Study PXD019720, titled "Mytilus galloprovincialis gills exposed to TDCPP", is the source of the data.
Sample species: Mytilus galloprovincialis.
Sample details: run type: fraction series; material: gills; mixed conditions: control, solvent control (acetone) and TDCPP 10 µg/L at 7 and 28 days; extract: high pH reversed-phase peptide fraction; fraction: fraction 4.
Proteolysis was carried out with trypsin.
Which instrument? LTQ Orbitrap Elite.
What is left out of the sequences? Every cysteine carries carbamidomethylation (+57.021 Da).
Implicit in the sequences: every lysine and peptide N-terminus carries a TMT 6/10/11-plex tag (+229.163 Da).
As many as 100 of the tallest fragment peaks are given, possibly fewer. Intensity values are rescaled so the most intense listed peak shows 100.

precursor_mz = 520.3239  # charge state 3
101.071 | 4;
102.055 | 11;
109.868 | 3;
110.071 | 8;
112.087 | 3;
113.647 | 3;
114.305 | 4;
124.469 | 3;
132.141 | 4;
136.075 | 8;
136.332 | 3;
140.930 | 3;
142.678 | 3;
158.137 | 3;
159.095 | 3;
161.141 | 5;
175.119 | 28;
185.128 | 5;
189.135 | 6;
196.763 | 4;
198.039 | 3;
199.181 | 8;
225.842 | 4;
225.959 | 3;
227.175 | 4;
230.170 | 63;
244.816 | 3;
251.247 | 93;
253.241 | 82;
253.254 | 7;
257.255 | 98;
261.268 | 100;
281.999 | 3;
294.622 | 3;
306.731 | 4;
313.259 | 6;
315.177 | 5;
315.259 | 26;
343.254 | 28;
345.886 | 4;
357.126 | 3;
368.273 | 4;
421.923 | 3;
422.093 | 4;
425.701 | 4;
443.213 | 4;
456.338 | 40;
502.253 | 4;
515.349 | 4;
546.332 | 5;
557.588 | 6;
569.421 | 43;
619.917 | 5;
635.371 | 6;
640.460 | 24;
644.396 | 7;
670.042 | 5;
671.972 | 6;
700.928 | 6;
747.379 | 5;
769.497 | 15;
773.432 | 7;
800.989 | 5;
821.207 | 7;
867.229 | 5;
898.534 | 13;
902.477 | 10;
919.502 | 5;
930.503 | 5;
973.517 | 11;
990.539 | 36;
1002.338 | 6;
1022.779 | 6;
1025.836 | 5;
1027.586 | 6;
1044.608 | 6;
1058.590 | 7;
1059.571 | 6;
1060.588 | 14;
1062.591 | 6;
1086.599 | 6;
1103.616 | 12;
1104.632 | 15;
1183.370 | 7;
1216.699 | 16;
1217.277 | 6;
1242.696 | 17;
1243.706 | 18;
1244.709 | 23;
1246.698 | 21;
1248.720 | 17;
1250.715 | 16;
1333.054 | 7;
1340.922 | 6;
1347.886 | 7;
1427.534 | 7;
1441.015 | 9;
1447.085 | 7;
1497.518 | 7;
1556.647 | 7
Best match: ILLAEEEKR - very strong, 99%
Modifications: only the fixed ones
Chemical formula: C64[13C]8H125N15[15N]2O20
Mass error: +0.2 ppm
Explained intensity: 33%
Bond coverage: 8 of 8
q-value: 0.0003
Protein's organism: Mytilus galloprovincialis
Order not fixed by the main ion series: none
Identified fragments: cleaved tag 230.170, b3 569.421, b2 456.338, y6 990.539, b1 343.254, y1 175.119, a1 315.259, b4 640.460, y8 1216.699, b5 769.497, b6 898.534, y7 1103.616, y6-NH3 973.517, Imm-E 102.055, y5-NH3 902.477, y4-NH3 773.432, y3-NH3 644.396, y7-NH3 1086.599, b7 1027.586, y5 919.502, internal-LAEE 443.213, y2-NH3 515.349, Imm-R-NH3 112.087